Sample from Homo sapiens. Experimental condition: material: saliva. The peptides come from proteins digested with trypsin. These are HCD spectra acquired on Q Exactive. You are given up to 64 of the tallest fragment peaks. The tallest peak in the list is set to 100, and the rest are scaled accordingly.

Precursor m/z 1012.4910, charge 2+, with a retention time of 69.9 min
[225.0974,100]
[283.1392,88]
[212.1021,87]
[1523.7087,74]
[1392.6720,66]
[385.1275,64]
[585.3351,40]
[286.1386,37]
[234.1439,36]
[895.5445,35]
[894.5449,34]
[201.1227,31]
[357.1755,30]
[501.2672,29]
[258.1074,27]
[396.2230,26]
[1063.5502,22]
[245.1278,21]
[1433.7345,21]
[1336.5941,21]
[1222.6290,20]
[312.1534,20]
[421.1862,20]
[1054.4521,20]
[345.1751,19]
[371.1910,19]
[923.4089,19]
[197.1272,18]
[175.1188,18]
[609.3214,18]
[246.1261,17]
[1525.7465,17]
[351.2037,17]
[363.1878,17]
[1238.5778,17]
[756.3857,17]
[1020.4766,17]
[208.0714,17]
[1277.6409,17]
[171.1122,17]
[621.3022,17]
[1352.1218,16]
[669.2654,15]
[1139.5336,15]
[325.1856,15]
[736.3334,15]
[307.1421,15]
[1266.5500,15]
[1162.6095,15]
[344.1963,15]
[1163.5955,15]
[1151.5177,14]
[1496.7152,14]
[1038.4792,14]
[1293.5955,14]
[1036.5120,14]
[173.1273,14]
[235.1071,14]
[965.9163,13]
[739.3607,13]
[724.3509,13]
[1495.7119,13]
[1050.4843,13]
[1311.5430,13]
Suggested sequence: VADALTNAVAHVDDMPNALS
Assignment confidence: very likely
Chemical formula: C85H138N24O31S
Explained intensity: 36%
Backbone bonds with an ion: 9 of 19
Cleavage: one end was not made by the enzyme
Residues the ladder does not order: V1-A2, L5-A8, V9-H11, P16-S20
Peaks accounted for:
501.27  y5
171.11  b2
286.14  b3
357.18  b4
756.39  b8
1063.55  b11
1162.61  b12
1277.64  b13
1392.67  b14
1523.71  b15
201.12  y2-H2O
1151.52  y11-H2O
739.36  b8-NH3
1495.71  a15
258.11  internal ADA
283.14  internal PNA
371.19  internal ADAL
396.22  internal PNAL
1496.72  a15 M+1